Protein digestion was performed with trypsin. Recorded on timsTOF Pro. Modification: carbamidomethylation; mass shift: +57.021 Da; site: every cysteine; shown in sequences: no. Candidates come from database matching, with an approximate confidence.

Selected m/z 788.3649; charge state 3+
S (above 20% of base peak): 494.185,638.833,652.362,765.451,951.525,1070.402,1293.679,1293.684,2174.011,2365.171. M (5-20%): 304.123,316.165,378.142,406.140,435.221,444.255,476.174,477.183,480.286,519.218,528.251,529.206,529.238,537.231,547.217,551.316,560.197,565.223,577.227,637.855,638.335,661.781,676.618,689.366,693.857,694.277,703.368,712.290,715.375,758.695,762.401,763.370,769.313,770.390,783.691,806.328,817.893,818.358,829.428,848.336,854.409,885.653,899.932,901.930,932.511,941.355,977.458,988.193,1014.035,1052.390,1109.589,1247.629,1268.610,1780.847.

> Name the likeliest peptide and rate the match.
{"DGSYAAFDNEPSGTWLTAYVAK": "very high"}

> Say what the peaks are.
* 765.451 = y7
* 652.362 = y6
* 1070.402 = b10
* 951.525 = y8
* 494.185 = b5
* 2174.011 = y20-NH3
* 638.833 = y12-NH3^2
* 1293.684 = y12
* 1052.390 = b10-H2O
* 565.223 = b6
* 712.290 = b7
* 547.217 = b6-H2O
* 551.316 = y5
* 435.221 = TAYV internal
* 537.231 = a6
* 476.174 = b5-H2O
* 1780.847 = y16-H2O
* 638.335 = y12-H2O^2
* 817.893 = y15-NH3^2
* 1109.589 = y10
* 480.286 = y4
* 694.277 = b7-H2O
* 899.932 = y16^2
* 941.355 = b9
* 529.238 = PSGTW internal

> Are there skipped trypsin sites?
No missed cleavages.